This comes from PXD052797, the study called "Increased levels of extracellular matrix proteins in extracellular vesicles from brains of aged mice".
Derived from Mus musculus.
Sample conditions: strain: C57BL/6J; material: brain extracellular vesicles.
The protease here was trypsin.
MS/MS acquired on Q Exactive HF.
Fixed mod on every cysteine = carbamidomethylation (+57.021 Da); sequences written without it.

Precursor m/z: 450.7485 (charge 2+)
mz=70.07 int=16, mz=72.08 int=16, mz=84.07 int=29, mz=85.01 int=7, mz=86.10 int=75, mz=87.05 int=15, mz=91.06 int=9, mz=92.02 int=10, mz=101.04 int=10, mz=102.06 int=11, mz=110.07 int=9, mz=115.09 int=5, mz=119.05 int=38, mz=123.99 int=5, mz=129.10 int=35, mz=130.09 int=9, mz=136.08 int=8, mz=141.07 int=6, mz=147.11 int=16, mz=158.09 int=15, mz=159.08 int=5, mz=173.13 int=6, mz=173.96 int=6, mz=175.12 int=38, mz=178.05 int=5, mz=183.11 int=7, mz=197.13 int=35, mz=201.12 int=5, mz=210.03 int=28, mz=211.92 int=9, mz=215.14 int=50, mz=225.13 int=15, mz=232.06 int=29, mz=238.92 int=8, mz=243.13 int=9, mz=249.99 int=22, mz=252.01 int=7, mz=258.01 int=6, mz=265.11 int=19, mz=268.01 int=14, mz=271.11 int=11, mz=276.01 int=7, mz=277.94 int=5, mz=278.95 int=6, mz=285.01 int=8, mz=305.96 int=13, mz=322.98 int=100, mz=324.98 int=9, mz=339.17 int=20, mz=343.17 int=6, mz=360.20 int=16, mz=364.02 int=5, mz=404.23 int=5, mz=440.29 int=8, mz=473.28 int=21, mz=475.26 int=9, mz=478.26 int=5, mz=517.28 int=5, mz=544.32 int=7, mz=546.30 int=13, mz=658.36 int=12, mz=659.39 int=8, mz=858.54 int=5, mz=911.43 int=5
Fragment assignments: [(175.12, "y1 +R"), (360.20, "y3 +QG"), (473.28, "y4 +L"), (544.32, "y5 +A"), (658.36, "y6 +N"), (243.13, "b2 +EL"), (158.09, "y1-NH3"), (343.17, "y3-NH3"), (225.13, "b2-H2O"), (339.17, "b3-H2O"), (102.06, "a1"), (215.14, "a2"), (86.10, "Imm-L/I")]
Ranked matches:
1. ELNALQGR (99%)
PTMs: none | Calculated monoisotopic mass: 899.4825 Da | Intensity explained: 30% | Bond coverage: 5 of 7 | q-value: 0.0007 | Order not fixed by the main ion series: E1-L2, Q6-G7